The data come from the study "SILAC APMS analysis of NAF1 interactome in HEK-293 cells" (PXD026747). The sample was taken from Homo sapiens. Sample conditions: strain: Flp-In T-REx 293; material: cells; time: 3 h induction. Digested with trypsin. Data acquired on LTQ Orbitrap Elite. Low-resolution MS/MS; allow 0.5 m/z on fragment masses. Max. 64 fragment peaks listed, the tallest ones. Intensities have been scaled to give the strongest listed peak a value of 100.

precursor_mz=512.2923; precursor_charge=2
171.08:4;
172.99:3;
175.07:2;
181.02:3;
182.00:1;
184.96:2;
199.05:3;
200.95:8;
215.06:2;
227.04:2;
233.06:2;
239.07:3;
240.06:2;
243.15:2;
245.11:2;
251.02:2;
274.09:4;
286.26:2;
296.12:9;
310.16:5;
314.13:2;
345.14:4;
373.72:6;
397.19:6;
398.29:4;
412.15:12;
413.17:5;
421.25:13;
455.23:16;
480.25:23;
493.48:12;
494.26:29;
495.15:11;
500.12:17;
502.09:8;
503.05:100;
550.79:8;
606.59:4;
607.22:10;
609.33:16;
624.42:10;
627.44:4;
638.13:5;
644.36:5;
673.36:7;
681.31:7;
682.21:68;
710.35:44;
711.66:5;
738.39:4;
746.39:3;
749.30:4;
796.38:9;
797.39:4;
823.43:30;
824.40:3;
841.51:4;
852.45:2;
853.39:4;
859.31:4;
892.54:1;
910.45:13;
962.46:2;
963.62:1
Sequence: ISITEGIER[Label:13C(6)], 99%
Theoretical neutral mass: 1022.5704 Da
Error: -0.3 ppm
Backbone bonds with an ion: 7 of 8
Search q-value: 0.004
From protein: Desmoplakin (DSP, P15924)
Position in protein: 2631-2639
Peak identities:
181.02 → y1
200.95 → b2
286.26 → a3
296.12 → b3-H2O or y5-H2O^2
310.16 → y2
314.13 → b3
397.19 → b4-H2O
412.15 → y7^2
480.25 → y4
503.05 → prec-H2O^2
609.33 → y5
710.35 → y6
823.43 → y7
824.40 → y7 isotope
910.45 → y8